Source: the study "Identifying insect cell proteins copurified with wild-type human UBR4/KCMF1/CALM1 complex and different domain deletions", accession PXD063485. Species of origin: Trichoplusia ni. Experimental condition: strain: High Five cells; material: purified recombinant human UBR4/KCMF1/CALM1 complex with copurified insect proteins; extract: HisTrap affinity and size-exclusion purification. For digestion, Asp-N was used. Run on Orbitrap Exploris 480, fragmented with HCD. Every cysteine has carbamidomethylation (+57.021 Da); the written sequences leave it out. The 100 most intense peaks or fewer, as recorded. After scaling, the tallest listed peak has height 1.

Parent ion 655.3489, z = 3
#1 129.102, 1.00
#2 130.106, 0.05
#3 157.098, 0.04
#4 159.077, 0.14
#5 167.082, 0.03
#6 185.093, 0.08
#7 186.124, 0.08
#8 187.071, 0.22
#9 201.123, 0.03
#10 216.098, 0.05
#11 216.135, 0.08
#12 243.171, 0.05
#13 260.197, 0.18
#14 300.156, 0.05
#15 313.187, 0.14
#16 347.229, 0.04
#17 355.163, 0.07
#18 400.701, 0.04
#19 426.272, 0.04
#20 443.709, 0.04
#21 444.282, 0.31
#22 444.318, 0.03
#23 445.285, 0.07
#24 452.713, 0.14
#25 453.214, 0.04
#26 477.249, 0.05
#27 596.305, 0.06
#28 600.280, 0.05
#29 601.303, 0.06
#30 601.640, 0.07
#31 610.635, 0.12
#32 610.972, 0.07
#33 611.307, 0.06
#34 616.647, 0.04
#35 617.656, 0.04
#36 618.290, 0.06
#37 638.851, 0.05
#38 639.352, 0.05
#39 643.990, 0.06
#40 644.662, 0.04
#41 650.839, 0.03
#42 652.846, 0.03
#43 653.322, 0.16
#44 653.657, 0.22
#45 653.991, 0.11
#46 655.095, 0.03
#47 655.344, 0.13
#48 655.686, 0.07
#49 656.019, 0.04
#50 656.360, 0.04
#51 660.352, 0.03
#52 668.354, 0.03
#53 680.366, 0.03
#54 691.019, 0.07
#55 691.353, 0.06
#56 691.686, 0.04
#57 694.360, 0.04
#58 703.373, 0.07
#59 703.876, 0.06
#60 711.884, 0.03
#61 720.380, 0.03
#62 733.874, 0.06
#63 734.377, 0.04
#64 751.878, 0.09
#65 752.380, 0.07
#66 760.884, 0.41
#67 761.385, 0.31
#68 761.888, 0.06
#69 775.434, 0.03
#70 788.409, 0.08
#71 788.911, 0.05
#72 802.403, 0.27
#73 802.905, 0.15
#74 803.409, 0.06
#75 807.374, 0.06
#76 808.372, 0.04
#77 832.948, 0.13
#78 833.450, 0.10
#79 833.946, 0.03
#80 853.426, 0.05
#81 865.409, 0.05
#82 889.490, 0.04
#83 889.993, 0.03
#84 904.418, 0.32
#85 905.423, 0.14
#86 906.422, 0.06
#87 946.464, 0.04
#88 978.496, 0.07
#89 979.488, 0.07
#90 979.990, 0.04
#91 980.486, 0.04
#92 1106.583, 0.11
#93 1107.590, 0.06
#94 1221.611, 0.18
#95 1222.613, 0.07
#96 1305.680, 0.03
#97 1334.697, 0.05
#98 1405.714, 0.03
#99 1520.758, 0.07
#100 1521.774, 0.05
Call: DALDKIRYESLTDPSKL (confidence 0.99)
Elemental formula: C86H142N22O30
Mass error: -0.7 ppm
Intensity explained: 33%
Protein's organism: Trichoplusia ni
Precursor neutral mass: 1963.025 Da
Peak identities:
760.884 b13++
444.282 y4
761.385 b13++ M+1
187.071 b2
260.197 y2
159.077 a2
313.187 internal PSK
832.948 y14++
833.450 y14++ M+1
751.878 b13-H2O++
752.380 b13-H2O++ M+1
445.285 y4 M+1
1520.758 b13
703.373 b12++
703.876 b12++ M+1
761.888 b13++ M+2
596.305 b10++
300.156 b3
1521.774 b13 M+1
243.171 y2-NH3
889.490 y15++
347.229 y3
694.360 b12-H2O++
426.272 y4-H2O
775.434 y13++
889.993 y15++ M+1
660.352 y6
833.946 y14++ M+2
652.846 b11++